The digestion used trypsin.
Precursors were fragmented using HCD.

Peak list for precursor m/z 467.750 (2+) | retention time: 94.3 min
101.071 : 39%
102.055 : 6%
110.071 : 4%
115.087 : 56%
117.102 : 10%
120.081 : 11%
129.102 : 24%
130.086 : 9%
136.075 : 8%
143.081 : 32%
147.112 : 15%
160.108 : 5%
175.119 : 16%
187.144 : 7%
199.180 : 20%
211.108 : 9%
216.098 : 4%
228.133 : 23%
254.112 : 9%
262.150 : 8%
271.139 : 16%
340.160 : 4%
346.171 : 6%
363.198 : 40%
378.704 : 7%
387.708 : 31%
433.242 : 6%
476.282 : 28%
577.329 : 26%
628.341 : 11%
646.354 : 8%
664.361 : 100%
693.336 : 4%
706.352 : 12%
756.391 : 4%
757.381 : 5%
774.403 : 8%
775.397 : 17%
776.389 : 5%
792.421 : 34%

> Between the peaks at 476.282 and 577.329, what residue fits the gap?
The match is threonine (T): gap 101.047, residue mass 101.048.

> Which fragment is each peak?
y1 = 175.12; y2 = 262.15; y3 = 363.20; y4 = 476.28; y5 = 577.33; y6 = 664.36; y7 = 792.42; b1 = 143.08; b2 = 271.14; y3-NH3 = 346.17; y6-H2O = 646.35; y7-H2O = 774.40; y7-NH3 = 775.40; y7-H2O 2+ = 387.71; b2-NH3 = 254.11; b3-H2O = 340.16; a1 = 115.09; QS internal = 216.10; imm. Q = 101.07

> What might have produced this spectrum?
(carb)-VQSTITSR
Estimated confidence: very strong

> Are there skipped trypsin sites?
Missed cleavages: none.